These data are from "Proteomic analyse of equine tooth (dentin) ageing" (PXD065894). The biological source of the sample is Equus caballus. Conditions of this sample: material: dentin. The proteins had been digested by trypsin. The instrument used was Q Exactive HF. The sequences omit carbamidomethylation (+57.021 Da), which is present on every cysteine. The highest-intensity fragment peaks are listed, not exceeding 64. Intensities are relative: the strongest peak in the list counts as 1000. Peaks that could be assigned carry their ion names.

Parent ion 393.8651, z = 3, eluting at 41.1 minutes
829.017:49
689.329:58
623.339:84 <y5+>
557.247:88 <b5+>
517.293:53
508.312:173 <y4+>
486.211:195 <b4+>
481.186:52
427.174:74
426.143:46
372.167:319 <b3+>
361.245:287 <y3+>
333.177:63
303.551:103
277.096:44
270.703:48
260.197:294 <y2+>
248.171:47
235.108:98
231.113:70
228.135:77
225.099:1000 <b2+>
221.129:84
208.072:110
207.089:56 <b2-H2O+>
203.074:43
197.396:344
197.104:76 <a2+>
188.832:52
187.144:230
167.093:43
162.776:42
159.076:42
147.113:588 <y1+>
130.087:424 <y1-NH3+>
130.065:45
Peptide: SHFNADFTLK [0.99]
Elemental formula: C54H78N14O16
Theoretical neutral mass: 1178.5720 Da
Mass error: +1.2 ppm
Explained intensity: 65%
Bonds covered: 8 of 9
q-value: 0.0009
Protein's organism: Equus caballus
Precursor neutral mass: 1178.573 Da
Stretches of unproven order: S1-H2